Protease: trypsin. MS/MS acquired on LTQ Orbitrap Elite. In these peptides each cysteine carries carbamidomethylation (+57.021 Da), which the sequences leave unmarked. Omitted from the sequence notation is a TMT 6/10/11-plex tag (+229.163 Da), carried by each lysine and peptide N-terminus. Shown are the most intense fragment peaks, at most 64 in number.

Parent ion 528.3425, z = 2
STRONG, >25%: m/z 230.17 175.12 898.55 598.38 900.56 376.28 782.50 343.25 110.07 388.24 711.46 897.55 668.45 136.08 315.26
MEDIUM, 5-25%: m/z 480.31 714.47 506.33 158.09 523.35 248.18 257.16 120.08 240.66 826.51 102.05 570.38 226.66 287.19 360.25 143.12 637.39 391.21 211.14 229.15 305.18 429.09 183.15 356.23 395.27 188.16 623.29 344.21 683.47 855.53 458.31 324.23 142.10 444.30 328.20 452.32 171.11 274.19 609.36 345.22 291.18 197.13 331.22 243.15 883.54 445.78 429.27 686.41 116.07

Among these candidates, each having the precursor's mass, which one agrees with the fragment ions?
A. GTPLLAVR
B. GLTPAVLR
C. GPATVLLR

Option A, GTPLLAVR. How many b and y ions does each candidate match? 10 for A, 4 for B and 2 for C.

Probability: 0.99
Ions assigned:
m/z 158.09: y(1)-NH3
m/z 175.12: y(1)
m/z 230.17: whole tag
m/z 257.16: y(2)-NH3
m/z 274.19: y(2)
m/z 287.19: b(1)
m/z 324.23: internal PLL
m/z 328.20: y(3)-NH3
m/z 345.22: y(3)
m/z 360.25: a(2)
m/z 388.24: b(2)
m/z 395.27: internal PLLA
m/z 458.31: y(4)
m/z 570.38: a(4)
m/z 598.38: b(4)
m/z 668.45: y(6)
m/z 683.47: a(5)
m/z 711.46: b(5)
m/z 782.50: b(6)